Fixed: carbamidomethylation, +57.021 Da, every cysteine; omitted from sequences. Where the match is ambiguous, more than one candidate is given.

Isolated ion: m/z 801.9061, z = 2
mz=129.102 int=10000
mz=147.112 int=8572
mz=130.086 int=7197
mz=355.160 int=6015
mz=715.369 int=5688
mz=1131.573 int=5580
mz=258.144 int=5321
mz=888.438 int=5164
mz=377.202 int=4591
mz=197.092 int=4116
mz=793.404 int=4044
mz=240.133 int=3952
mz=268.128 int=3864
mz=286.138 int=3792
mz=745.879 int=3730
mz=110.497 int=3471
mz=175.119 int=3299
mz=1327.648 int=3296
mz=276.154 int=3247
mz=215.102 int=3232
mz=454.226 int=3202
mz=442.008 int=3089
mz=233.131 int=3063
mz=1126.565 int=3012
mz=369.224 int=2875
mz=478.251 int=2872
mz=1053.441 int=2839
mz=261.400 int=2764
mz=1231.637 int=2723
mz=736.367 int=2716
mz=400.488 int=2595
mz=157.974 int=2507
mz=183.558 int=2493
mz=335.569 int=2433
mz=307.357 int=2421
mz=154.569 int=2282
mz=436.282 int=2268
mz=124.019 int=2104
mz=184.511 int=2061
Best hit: (+42.01)-ATASVSRPGGAQTTEK - 99%
Chemical formula: C65H111N21O26 | Theoretical neutral mass: 1601.8009 Da | Protein: E3 ubiquitin-protein ligase (wwp2, A0A671XRR2) | Neutral mass: 1601.798 Da
Annotated peaks: 129.102 (y1-H2O), 130.086 (y1-NH3), 147.112 (y1), 197.092 (b2-H2O), 215.102 (b2), 258.144 (a3), 268.128 (b3-H2O), 276.154 (y2), 286.138 (b3), 355.160 (b4-H2O), 377.202 (y3), 454.226 (b5-H2O), 478.251 (y4), 715.369 (b7), 888.438 (y9), 1131.573 (y11), 1327.648 (b14)

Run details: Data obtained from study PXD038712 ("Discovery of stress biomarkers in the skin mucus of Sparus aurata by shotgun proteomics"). Material from Sparus aurata was analysed. Gilthead seabream were exposed to mild and more intense levels of different stressors (overcrowding, repeated net-handling, hypoxia) in triplicate tanks, with four fish per tank sampled. Skin mucus proteomes were profiled by shotgun proteomics to find minimally invasive stress biomarkers and stress-related pathway changes. The sample: material: skin mucus; treatment: hypoxia. Proteolysis was carried out with trypsin. Mass spectrometer: Q Exactive.